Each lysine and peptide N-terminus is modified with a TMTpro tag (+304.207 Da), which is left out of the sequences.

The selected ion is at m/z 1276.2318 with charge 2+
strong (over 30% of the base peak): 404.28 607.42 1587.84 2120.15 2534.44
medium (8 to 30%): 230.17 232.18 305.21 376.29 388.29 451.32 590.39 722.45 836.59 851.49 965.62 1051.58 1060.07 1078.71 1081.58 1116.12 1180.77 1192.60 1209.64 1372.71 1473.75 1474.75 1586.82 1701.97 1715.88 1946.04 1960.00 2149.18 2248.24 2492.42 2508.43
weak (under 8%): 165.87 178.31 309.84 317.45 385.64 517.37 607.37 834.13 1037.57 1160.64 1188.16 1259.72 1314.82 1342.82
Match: VKELTYQTEEDRK
Match confidence: high, 99%
Modified residues: only the fixed ones; Elemental formula: C94[13C]21H190N22[15N]6O35; Theoretical neutral mass: 2550.4475 Da; Precursor error: +0.6 ppm; Matched intensity: 48%; Bonds covered: 11 of 12; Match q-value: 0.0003; Observed mass: 2550.449 Da
What each peak is: 305.21 cleaved tag, 376.29 a1, 404.28 b1, 451.32 y1, 590.39 y2-17, 607.42 y2, 722.45 y3, 836.59 b2, 851.49 y4, 965.62 b3, 1078.71 b4, 1081.58 y6, 1192.60 y7-17, 1209.64 y7, 1342.82 b6, 1372.71 y8, 1473.75 y9, 1586.82 y10, 1715.88 y11

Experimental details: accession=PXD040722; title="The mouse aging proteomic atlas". Derived from Mus musculus. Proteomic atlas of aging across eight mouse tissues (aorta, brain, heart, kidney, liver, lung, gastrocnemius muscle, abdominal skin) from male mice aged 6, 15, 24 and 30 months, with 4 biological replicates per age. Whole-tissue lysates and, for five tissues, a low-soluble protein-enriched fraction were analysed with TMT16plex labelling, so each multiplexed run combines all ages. Conditions of this sample: strain: C57BL/6J; genotype: wild type; mixed in run: ages 6, 15, 24 and 30 months. Enzyme used for proteolysis: trypsin. The instrument used was Orbitrap Fusion Lumos.